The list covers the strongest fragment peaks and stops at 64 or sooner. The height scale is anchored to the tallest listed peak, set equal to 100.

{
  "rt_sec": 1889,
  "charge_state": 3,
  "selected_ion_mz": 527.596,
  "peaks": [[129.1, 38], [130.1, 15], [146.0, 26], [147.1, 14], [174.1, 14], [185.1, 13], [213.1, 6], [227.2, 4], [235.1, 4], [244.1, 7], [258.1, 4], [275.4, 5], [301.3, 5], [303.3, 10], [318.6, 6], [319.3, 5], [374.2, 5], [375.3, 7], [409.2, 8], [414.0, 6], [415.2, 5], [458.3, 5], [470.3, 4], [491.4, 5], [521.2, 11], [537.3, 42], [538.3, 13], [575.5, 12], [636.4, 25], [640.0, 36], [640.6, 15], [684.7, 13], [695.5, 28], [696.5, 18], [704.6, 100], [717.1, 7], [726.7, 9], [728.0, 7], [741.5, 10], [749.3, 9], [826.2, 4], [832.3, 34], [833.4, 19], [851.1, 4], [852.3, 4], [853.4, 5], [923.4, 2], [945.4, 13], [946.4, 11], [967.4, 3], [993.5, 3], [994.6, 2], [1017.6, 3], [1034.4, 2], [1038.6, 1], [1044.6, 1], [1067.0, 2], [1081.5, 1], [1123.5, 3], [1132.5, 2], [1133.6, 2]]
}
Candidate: [Acetyl]-MEEREDLVYRAK 0.99
Mods: acetylation on the N-terminus
Formula: C67H109N19O23S
Calculated monoisotopic mass: 1579.7664 Da
Annotated peaks: 129.1 (y1-H2O+) | 146.0 (a1+) | 147.1 (y1+) | 174.1 (b1+) | 318.6 (y5++) | 374.2 (y3+) | 375.3 (y6++) | 537.3 (y4+) | 538.3 (y4+ isotope) | 575.5 (y9++) | 636.4 (y5+) | 640.0 (y10++) | 695.5 (y11-H2O++) | 704.6 (y11++) | 717.1 (b5+) | 749.3 (y6+) | 832.3 (b6+) | 833.4 (b6+ isotope) | 945.4 (b7+) | 993.5 (y8+) | 1044.6 (b8+)

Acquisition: Biological source: Xenopus laevis. Experimental condition: material: egg extract; extract: biotinylated H3.3 N-terminal tail peptide pull-down, streptavidin beads. Protease: trypsin. The mass spectrometer used was Orbitrap Fusion, with HCD as the fragmentation method. Expect fragment mass errors of up to 0.5 m/z.